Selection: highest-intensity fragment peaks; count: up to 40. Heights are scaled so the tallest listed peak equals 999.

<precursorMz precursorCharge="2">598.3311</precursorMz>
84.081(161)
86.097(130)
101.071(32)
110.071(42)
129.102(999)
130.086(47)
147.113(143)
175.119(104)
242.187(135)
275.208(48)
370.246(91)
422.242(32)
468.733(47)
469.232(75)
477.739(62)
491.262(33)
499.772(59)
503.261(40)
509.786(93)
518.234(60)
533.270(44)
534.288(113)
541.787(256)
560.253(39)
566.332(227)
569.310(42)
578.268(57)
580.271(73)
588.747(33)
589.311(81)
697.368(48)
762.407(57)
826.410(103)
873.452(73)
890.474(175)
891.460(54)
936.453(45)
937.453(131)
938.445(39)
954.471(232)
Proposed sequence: IKQEQFM[Oxidation]KK 99%
Precursor error: +3.8 ppm | Matched intensity: 78% | Bonds covered: 8 of 8 | Source protein: Small ribosomal subunit protein uS15m (MRPS15, P82914) | Location: 106-114 | Organism: Homo sapiens | Precursor neutral mass: 1194.648 Da
Assignments: y1-H2O+ at 129.102, y8++ at 541.787, y7+ at 954.471, precursor-CH4SO++ at 566.332, y7-CH4SO+ at 890.474, immonium K-NH3 at 84.081, y1+ at 147.113, b2+ at 242.187, y7-NH3+ at 937.453, immonium L/I at 86.097, y6+ at 826.410, y8-CH4SO++ at 509.786, b3+ at 370.246, y7-NH3++ at 469.232, y7++ at 477.739, y5+ at 697.368, y2+ at 275.208, y7-H2O++ at 468.733, y1-NH3+ at 130.086, y7-H2O+ at 936.453, y8-NH3++ at 533.270, y4+ at 569.310, y3+ at 422.242, immonium Q at 101.071

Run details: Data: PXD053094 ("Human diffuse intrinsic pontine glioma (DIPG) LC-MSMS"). Sample: Homo sapiens. The study examines how H3.3K27M oncohistones drive CREB5/ID1 expression to sustain stem-like states in diffuse intrinsic pontine glioma cells, and how CREB5 cooperates with BRG1. Flag-tag immunoprecipitation coupled with mass spectrometry was used to identify interaction partners of a Flag-tagged bait, compared with an empty-vector control. Digestion: trypsin. The instrument in this experiment was Q Exactive HF; ions were fragmented by HCD.